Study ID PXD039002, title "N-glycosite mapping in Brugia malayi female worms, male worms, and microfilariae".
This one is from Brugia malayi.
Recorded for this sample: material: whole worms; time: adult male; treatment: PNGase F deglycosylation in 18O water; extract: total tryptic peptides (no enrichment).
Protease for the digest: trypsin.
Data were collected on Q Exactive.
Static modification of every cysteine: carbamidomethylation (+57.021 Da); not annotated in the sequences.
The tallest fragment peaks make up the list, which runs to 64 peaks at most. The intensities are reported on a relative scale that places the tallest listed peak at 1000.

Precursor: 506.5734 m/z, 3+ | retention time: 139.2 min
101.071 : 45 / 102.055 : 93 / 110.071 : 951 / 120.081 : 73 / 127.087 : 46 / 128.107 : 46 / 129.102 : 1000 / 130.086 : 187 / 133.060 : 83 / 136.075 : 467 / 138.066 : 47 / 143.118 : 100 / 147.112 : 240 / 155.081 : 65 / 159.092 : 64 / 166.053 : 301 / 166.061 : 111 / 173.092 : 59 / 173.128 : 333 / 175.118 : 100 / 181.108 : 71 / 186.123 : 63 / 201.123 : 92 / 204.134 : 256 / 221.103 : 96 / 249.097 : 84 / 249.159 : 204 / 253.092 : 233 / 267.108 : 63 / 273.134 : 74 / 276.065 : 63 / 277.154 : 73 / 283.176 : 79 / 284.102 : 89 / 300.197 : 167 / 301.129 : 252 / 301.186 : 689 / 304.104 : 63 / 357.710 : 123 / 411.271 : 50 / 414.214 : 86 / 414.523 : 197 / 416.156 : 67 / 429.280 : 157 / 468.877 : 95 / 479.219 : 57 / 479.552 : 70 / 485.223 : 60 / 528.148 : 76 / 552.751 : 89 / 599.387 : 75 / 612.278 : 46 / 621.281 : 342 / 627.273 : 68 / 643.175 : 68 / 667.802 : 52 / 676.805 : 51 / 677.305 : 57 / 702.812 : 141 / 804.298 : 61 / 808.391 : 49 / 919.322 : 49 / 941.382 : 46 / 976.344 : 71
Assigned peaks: 147.112 is y(1), 204.134 is y(2), 301.186 is y(3), 429.280 is y(4), 599.387 is y(6), 300.197 is y(6)++, 357.710 is y(7)++, 552.751 is y(10)++, 621.281 is y(11)++, 414.523 is y(11)+++, 702.812 is y(12)++, 468.877 is y(12)+++, 277.154 is b(2), 414.214 is b(3), 804.298 is b(6), 919.322 is b(7), 976.344 is b(8), 129.102 is y(1)-H2O, 130.086 is y(1)-NH3, 186.123 is y(2)-H2O, 283.176 is y(3)-H2O, 411.271 is y(4)-H2O, 612.278 is y(11)-H2O++, 249.159 is a(2), 127.087 is int(PG-CO), 155.081 is int(PG), 253.092 is int(HD), 273.134 is int(YH-CO), 276.065 is int(DC), 301.129 is int(YH), 416.156 is int(YHD), 528.148 is int(HDCD), 110.071 is Imm-H, 136.075 is Imm-Y
Candidate: IYHDCDDGIKPGK (99%)
PTMs: only the fixed ones
Chemical formula: C65H100N18O22S
Mass error: +0.2 ppm
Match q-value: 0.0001
Protein's organism: Brugia malayi
Measured neutral mass: 1516.698 Da
Order taken from the database: D4-D6